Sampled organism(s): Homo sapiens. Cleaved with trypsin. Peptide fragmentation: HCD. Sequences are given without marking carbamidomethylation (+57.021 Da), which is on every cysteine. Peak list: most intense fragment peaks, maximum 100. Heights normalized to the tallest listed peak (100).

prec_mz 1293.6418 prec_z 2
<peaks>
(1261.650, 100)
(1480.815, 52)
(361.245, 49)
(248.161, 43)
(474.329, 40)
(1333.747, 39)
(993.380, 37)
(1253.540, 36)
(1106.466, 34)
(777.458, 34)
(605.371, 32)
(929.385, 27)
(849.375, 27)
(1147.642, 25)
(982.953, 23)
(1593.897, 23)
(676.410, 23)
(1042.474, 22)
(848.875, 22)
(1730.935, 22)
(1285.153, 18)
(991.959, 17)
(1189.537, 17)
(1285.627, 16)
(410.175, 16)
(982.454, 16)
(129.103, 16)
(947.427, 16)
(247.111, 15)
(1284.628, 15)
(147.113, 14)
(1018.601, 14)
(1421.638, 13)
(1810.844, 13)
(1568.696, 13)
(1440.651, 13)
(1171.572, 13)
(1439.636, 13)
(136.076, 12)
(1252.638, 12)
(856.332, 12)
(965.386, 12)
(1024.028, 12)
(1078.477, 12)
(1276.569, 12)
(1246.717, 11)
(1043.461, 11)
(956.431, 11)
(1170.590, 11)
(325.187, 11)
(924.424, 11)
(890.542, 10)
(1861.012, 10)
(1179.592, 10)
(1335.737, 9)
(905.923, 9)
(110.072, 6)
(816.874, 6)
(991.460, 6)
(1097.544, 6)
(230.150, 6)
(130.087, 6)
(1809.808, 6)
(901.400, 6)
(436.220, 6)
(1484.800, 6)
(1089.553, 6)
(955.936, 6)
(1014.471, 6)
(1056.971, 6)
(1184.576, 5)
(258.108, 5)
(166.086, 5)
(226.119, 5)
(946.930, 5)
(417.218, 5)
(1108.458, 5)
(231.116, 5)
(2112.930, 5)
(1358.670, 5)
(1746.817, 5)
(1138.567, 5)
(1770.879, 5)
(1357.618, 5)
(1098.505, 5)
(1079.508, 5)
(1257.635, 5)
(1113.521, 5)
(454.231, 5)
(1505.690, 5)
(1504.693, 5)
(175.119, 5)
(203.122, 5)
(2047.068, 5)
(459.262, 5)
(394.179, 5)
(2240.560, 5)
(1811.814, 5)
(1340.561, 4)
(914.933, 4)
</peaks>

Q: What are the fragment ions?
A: 110.07 -> imm(H); 129.10 -> y1-H2O; 130.09 -> y1-NH3; 136.08 -> imm(Y); 147.11 -> y1; 230.15 -> y2-H2O; 247.11 -> b2; 248.16 -> y2; 258.11 -> EQ internal; 361.25 -> y3; 410.18 -> b3; 417.22 -> ITAM internal; 459.26 -> MLLT internal; 474.33 -> y4; 605.37 -> y5; 676.41 -> y6; 777.46 -> y7; 848.88 -> b14(2+); 849.38 -> b14(2+)+i; 856.33 -> b7; 890.54 -> y8; 929.39 -> b8-CH4SO; 946.93 -> b16-H2O(2+); 947.43 -> b16-NH3(2+); 955.94 -> b16(2+); 956.43 -> b16(2+)+i; 965.39 -> a8; 982.45 -> b17-H2O(2+); 982.95 -> b17-NH3(2+); 991.46 -> b17(2+); 993.38 -> b8; 1018.60 -> y9; 1042.47 -> b9-CH4SO; 1056.97 -> b18(2+); 1078.48 -> a9; 1106.47 -> b9; 1113.52 -> b19(2+); 1147.64 -> y10; 1170.59 -> y20(2+); 1189.54 -> b10-CH4SO; 1246.72 -> y11; 1253.54 -> b10; 1276.57 -> b11-CH4SO; 1284.63 -> precursor-H2O(2+); 1333.75 -> y12; 1340.56 -> b11; 1421.64 -> b12-H2O; 1439.64 -> b12; 1440.65 -> b12+i; 1480.82 -> y13; 1568.70 -> b13; 1593.90 -> y14; 1730.94 -> y15; 1809.81 -> b15; 2112.93 -> b18

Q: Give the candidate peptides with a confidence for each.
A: VM(ox)YMGEEHLFSVEQITAMLLTK
Est. probability: 95%

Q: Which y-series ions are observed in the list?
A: y1, y2, y3, y4, y5, y6, y7, y8, y9, y10, y11, y12, y13, y14, y15 and y20.

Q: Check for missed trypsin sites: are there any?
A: It has none.

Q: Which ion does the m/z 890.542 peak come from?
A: The signal at m/z 890.542 corresponds to y8, namely the last 8 residues (ITAMLLTK), charge 1+.